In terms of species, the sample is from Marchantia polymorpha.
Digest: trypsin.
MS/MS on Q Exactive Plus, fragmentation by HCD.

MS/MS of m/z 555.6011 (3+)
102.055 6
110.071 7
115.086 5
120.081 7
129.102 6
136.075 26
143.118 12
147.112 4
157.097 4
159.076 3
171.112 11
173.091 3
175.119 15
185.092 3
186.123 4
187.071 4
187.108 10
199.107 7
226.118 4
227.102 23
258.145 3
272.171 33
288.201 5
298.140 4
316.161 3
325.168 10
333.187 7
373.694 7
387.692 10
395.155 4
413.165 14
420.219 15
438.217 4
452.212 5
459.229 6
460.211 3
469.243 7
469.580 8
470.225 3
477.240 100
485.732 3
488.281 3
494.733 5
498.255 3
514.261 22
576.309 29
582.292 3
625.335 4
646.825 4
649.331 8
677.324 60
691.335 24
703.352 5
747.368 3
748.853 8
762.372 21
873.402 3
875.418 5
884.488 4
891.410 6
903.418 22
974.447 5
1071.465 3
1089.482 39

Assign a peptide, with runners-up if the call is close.
LRDEYPEADVGSASR
Probability: 99%
Lower-ranked matches: none in contention

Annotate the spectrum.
{"477.240": "y(5)", "677.324": "b(5)", "1089.482": "b(9)", "576.309": "y(6)", "136.075": "immonium Y", "691.335": "y(7)", "227.102": "PE internal", "514.261": "b(4)", "903.418": "b(7)", "762.372": "y(8)", "420.219": "y(4)", "175.119": "y(1)", "413.165": "PEAD internal", "387.692": "b(6)^2+", "649.331": "a(5)", "199.107": "PE-28 internal", "333.187": "y(3)", "129.102": "VG-28 internal", "891.410": "y(9)", "102.055": "immonium E", "459.229": "y(5)-18", "875.418": "a(7)", "452.212": "b(7)^2+", "494.733": "y(10)^2+", "974.447": "b(8)", "298.140": "PEA internal", "187.071": "AD internal", "157.097": "VG internal", "159.076": "SA internal", "316.161": "y(3)-17", "873.402": "y(9)-18", "1071.465": "b(9)-18", "460.211": "y(5)-17", "485.732": "y(10)-18^2+"}

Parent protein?
MHD1 domain-containing protein (AXG93_2997s1100, A0A176VSY2), residues 898 to 912; the same sequence is also encoded elsewhere (other genes: 1).

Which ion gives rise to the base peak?
Assignment for m/z 477.240: y(5), i.e. the last 5 residues (GSASR), charge 1+.

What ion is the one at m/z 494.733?
That peak, m/z 494.733, is y(10)^2+: the last 10 residues (PEADVGSASR), charge 2+.